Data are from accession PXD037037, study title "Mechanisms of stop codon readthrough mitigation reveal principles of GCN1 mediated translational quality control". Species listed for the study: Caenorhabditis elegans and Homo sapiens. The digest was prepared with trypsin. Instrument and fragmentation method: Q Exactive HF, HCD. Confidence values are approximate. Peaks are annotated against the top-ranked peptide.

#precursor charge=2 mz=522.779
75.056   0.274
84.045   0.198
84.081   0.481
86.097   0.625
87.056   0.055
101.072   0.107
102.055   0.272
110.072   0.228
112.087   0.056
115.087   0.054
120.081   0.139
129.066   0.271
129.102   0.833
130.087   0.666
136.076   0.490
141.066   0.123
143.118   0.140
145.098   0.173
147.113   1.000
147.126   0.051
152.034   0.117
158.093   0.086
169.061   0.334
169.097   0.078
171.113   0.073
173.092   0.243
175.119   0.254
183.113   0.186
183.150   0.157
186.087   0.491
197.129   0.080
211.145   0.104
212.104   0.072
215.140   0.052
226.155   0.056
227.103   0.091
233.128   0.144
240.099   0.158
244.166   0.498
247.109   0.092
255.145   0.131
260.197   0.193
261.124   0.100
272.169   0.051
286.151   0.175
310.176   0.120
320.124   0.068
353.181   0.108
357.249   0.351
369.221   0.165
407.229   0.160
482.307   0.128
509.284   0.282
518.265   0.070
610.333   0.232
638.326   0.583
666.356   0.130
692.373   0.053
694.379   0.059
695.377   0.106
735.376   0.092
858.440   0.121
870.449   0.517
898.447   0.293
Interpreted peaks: [(147.113, "y1"), (129.102, "y1-H2O"), (130.087, "y1-NH3"), (86.097, "imm. L/I"), (638.326, "b5"), (870.449, "a7"), (136.076, "imm. Y"), (84.081, "imm. K-NH3"), (898.447, "b7"), (509.284, "b4"), (102.055, "imm. E"), (610.333, "a5"), (84.045, "a1"), (407.229, "y3"), (240.099, "b2"), (255.145, "b4++"), (310.176, "y2"), (353.181, "b3"), (101.072, "imm. Q"), (735.376, "b6"), (212.104, "a2"), (518.265, "y4-H2O"), (112.087, "imm. R-NH3"), (692.373, "y5")]
Candidate peptides: {"[Gln->pyro-Glu]-QQLREPYK": 0.99}
PTMs: cyclisation to pyroglutamate on the N-terminus
Formula: C47H73N13O14
Theoretical neutral mass: 1043.5400 Da
Share of listed intensity explained: 55%
Backbone bonds with an ion: 6 of 7
Taxon: Caenorhabditis elegans
Order not fixed by the main ion series: Q1-Q2